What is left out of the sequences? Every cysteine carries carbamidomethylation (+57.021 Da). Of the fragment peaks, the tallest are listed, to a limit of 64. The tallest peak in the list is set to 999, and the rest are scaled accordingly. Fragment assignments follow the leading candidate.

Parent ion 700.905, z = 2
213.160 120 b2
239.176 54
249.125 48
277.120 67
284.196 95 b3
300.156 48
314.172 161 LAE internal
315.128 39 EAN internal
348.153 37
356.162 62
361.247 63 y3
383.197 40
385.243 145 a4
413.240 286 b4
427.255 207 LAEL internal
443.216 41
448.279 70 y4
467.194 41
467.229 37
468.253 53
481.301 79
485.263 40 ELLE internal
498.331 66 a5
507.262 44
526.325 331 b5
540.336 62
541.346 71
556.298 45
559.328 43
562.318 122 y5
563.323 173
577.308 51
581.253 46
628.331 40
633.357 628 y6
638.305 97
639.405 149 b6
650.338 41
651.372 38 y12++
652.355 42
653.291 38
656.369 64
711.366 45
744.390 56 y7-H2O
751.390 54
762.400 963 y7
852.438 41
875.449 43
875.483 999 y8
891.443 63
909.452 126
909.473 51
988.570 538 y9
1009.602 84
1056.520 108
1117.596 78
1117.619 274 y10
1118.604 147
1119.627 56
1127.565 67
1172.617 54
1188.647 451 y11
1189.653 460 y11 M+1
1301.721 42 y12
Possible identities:
1. VLAELLEANSTLK - 65%
2. VLAELIEANSTLK - 30%
The I/L forms fit the peaks equally well.

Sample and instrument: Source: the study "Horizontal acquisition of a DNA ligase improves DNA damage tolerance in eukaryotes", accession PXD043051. In terms of species, the sample is from Adineta vaga. Recorded for this sample: material: whole animal soluble protein extract. The sample was digested using trypsin. MS instrument: timsTOF Pro.